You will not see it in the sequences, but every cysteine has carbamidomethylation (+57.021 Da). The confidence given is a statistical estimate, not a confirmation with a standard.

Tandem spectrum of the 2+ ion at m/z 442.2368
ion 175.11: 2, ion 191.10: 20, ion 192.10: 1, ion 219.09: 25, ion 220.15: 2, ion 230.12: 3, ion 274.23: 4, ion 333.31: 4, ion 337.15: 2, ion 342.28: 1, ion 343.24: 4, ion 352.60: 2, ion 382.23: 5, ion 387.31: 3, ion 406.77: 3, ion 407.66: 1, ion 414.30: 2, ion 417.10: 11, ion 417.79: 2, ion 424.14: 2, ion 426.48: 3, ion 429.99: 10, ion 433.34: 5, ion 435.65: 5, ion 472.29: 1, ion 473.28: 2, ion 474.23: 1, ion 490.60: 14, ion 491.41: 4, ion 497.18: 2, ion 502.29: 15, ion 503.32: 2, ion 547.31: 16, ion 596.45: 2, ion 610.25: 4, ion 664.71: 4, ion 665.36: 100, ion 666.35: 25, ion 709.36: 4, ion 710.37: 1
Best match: AFYDLVR
Chance of being right: 0.99
Mods: none
Formula: C42H62N10O11
Theoretical neutral mass: 882.4600 Da
Annotation:
y1	175.11
a2	191.10
b2	219.09
y2	274.23
y5++	333.31
b3	382.23
y3	387.31
y6++	406.77
precursor-H2O++	433.34
b4	497.18
y4	502.29
y4 M+1	503.32
b5	610.25
y5	665.36
y5 M+1	666.35
b6	709.36
b6 M+1	710.37

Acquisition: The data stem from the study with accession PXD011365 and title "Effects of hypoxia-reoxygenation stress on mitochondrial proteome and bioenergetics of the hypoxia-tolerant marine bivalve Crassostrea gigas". Sample: Magallana gigas. The sample: material: gill mitochondria; extract: phosphoprotein-enriched mitochondrial proteins. The peptides come from proteins digested with trypsin. Expect fragment mass errors of up to 0.5 m/z.